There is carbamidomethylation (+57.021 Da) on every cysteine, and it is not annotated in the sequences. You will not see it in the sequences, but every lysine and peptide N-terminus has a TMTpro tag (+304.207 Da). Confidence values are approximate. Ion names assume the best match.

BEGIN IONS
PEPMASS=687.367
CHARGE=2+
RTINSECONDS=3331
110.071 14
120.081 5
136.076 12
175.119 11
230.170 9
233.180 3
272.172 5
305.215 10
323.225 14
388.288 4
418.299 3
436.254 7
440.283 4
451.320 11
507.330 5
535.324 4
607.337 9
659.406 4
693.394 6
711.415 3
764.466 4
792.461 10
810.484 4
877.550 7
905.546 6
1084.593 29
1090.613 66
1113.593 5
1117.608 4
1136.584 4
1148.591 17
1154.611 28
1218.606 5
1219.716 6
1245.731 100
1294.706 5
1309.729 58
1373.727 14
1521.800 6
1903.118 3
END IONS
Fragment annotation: y1 +R at 175.119, b1 +M at 436.254, b2 +V at 535.324, b4 +GT at 693.394, b5 +V at 792.461, b6 +I at 905.546, a2 at 507.330, a5 at 764.466, a6 at 877.550, parent at 1373.727, intact tag at 305.215
Best candidate: MVGTVIM(ox)M(ox)R [0.90]
PTMs: oxidation on M7 and oxidation on M8 | Molecular formula: C51[13C]7H105N13[15N]2O16S3 | Matched intensity: 16% | Cleavages seen: 6 of 8 | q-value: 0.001 | Measured neutral mass: 1372.719 Da

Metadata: This one is from Rattus norvegicus. Sample conditions: material: hippocampus; time: young adult (8 weeks old at start); tmt mix: ethanol gavage and water gavage rats; fraction: 11. The proteins had been digested by trypsin. Instrument = Q Exactive HF.